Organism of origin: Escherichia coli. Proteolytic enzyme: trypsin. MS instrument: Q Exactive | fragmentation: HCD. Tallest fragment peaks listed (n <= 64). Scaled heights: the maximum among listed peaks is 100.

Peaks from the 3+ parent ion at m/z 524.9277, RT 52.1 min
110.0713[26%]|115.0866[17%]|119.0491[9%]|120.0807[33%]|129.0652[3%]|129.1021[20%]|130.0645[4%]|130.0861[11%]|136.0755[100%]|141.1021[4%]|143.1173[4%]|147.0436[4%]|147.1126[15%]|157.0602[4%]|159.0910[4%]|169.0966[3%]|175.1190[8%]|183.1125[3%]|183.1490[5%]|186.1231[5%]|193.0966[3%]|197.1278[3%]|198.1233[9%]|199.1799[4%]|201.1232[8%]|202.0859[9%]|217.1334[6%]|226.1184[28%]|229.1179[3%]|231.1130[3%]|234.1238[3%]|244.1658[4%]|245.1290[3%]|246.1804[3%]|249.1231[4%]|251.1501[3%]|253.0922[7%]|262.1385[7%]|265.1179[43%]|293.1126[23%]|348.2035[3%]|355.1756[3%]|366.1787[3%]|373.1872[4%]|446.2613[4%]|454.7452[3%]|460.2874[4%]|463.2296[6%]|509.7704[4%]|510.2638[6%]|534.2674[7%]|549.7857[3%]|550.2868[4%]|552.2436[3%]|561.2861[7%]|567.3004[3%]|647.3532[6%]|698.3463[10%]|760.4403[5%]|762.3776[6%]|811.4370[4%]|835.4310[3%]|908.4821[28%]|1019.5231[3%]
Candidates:
1. YEFPQPLHDALDK [high]
Modified residues: none; Elemental formula: C73H105N17O22; Theoretical neutral mass: 1571.7620 Da; Precursor mass error: -0.5 ppm; Explained intensity: 76%
Fragment annotation:
110.0713	Imm-H
120.0807	Imm-F
129.1021	y1-H2O
130.0861	y1-NH3
136.0755	Imm-Y
147.1126	y1
198.1233	internal-PQ-CO
201.1232	internal-LD-CO
217.1334	internal-FP-CO
226.1184	internal-PQ
229.1179	internal-LD
245.1290	internal-FP
251.1501	internal-LH
253.0922	internal-HD
262.1385	y2
265.1179	a2
293.1126	b2
348.2035	internal-PLH
366.1787	internal-LHD
373.1872	internal-FPQ
446.2613	y4
454.7452	y8++
463.2296	internal-PLHD
509.7704	y9-H2O++
510.2638	y9-NH3++
534.2674	internal-PLHDA
561.2861	y5
567.3004	y10++
647.3532	internal-PLHDAL
698.3463	y6
811.4370	y7
908.4821	y8
1019.5231	y9-NH3